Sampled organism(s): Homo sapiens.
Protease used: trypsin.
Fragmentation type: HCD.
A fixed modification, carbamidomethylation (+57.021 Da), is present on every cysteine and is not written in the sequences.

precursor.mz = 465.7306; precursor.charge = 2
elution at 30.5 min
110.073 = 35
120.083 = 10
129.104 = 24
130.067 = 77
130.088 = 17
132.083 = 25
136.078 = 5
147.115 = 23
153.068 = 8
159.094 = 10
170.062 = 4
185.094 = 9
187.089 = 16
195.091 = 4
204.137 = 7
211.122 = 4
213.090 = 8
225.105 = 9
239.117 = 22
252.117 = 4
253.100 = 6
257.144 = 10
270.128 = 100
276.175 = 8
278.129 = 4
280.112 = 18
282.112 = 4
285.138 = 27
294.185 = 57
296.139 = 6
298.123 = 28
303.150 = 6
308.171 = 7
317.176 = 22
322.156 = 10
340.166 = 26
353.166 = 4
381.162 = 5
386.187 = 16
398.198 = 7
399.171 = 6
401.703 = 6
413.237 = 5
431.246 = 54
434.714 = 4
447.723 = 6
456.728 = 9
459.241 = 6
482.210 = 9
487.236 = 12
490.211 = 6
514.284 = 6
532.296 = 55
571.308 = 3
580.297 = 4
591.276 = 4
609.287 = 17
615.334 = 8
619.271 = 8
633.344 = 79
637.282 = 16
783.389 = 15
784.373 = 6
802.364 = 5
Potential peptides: {"[Gln->pyro-Glu]-QWTTHFK": 0.99}
Modifications: cyclisation to pyroglutamate on the N-terminus
Calculated mass: 929.4396 Da
Error: +7.6 ppm
Matched intensity: 74%
Backbone bonds with an ion: 5 of 6
Fragment ions: 147.12 (y1), 294.19 (y2), 431.25 (y3), 532.30 (y4), 633.34 (y5), 317.18 (y5++), 298.12 (b2), 399.17 (b3), 637.28 (b5), 129.10 (y1-H2O), 130.09 (y1-NH3), 276.18 (y2-H2O), 413.24 (y3-H2O), 514.28 (y4-H2O), 615.33 (y5-H2O), 308.17 (y5-H2O++), 401.70 (y6-NH3++), 280.11 (b2-H2O), 381.16 (b3-H2O), 482.21 (b4-H2O), 619.27 (b5-H2O), 270.13 (a2), 609.29 (a5), 456.73 (parent-H2O++), 211.12 (TH-CO internal), 239.12 (TH internal), 257.14 (HF-CO internal), 285.14 (HF internal), 322.16 (TTH-H2O internal), 340.17 (TTH internal), 386.19 (THF internal), 487.24 (TTHF internal), 110.07 (Imm-H), 120.08 (Imm-F), 159.09 (Imm-W)